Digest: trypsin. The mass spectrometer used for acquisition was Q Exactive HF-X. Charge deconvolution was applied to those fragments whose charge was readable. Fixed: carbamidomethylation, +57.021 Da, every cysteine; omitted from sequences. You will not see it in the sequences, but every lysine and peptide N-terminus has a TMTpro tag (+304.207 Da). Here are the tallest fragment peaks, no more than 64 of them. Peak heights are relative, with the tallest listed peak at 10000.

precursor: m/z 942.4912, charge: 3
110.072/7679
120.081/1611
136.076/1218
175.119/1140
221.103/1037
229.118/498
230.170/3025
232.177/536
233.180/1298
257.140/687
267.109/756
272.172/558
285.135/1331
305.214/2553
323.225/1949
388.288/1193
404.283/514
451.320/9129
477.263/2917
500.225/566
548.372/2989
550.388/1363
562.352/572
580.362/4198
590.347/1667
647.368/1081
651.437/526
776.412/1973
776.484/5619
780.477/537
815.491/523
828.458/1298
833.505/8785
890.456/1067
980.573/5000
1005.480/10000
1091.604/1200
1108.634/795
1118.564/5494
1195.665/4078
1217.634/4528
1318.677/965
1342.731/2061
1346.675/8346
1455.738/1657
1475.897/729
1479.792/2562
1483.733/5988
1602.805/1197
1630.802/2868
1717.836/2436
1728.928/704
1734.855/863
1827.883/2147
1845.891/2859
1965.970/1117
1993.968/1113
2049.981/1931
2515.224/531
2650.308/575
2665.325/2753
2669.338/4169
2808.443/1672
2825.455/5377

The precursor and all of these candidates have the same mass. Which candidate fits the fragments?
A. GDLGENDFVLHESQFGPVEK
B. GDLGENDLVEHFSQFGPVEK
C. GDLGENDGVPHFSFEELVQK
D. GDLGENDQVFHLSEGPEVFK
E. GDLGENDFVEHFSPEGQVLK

GDLGENDLVEHFSQFGPVEK, labeled B. Looking at matched b and y ions, we get 18 for A, 23 for B, 9 for C, 11 for D and 9 for E.

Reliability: almost certain
Matched peaks: 110.072 imm(H); 120.081 imm(F); 229.118 internal-DL; 257.140 internal-HF-CO; 267.109 internal-EH; 285.135 internal-HF; 305.214 intact tag; 451.320 y1+; 477.263 b2+; 500.225 internal-HFSQ; 562.352 a3+; 580.362 y2+; 590.347 b3+; 647.368 b4+; 776.412 b5+; 776.484 y4+; 815.491 y5-H2O+; 833.505 y5+; 890.456 b6+; 980.573 y6+; 1005.480 b7+; 1091.604 y7-NH3+; 1108.634 y7+; 1118.564 b8+; 1195.665 y8+; 1217.634 b9+; 1318.677 a10+; 1342.731 y9+; 1346.675 b10+; 1455.738 a11+; 1479.792 y10+; 1483.733 b11+; 1602.805 a12+; 1630.802 b12+; 1717.836 b13+; 1827.883 b14-H2O+; 1845.891 b14+; 2049.981 b16+; 2825.455 prec+